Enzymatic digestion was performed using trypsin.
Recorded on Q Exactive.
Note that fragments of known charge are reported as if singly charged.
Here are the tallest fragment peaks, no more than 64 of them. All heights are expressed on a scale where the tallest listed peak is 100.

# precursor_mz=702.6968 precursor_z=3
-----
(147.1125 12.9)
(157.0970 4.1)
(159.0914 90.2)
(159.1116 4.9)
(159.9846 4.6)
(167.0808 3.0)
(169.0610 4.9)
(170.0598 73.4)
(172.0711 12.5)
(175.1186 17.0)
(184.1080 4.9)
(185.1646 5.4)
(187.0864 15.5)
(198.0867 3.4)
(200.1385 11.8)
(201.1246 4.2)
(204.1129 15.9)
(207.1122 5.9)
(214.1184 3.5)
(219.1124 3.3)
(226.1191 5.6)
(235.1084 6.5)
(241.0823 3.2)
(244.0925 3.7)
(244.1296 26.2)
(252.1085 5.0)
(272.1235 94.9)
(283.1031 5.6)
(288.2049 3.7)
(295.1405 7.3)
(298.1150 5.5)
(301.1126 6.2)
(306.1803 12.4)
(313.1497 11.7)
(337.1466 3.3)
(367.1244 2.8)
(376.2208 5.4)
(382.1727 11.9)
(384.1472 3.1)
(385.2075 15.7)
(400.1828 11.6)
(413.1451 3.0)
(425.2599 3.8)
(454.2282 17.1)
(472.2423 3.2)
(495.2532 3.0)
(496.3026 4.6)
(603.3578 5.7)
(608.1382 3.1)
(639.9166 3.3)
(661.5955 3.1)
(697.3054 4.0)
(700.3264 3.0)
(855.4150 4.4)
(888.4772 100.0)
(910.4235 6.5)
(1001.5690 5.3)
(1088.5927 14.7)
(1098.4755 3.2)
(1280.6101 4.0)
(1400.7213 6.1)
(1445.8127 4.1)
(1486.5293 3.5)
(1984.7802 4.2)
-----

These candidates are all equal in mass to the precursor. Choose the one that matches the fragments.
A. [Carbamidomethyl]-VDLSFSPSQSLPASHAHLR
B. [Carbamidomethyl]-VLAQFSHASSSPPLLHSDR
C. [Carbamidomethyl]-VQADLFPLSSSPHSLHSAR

A: [Carbamidomethyl]-VDLSFSPSQSLPASHAHLR.

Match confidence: 85%
Fragment ions: b1 (157.0970), y1 (175.1186), LS internal (201.1246), SF-CO internal (207.1122), SF internal (235.1084), a2 (244.1296), b2 (272.1235), y2 (288.2049), PSQ-H2O internal (295.1405), PSQ internal (313.1497), b3 (385.2075), SPSQ internal (400.1828), y3 (425.2599), b4-H2O (454.2282), b4 (472.2423), y4 (496.3026), y8 (888.4772), y9 (1001.5690), y10 (1088.5927), y13 (1400.7213)